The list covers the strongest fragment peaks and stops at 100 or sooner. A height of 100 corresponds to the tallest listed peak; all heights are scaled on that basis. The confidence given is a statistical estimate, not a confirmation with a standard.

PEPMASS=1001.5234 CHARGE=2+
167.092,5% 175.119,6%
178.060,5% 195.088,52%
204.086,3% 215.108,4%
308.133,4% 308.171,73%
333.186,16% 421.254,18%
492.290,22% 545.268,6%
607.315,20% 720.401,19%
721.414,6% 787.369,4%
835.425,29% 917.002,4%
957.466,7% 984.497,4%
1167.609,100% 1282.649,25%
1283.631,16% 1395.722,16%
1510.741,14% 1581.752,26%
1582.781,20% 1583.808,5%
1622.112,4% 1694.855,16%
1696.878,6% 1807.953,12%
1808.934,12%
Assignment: GHLIADIDPLGIQNPDSAR 0.99
Modified residues: none | Precursor error: +2.1 ppm | Cleavages seen: 12 of 18 | Precursor neutral mass: 2001.032 Da | Order not fixed by the main ion series: G1-H2, P9-L10, G11-I12, Q13-N14, P15-D16, S17-A18
What each peak is: 167.09 a2 | 175.12 y1 | 195.09 b2 | 308.17 b3 | 333.19 y3 | 421.25 b4 | 492.29 b5 | 545.27 y5 | 607.32 b6 | 720.40 b7 | 787.37 y7 | 835.43 b8 | 957.47 y9 | 1167.61 y11 | 1282.65 y12 | 1395.72 y13 | 1510.74 y14 | 1694.86 y16 | 1807.95 y17

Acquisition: The material is from Nasonia vitripennis. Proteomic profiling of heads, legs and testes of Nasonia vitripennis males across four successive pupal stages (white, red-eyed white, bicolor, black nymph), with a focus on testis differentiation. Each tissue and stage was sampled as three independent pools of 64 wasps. The protease used was trypsin. Spectrometer: Q Exactive HF.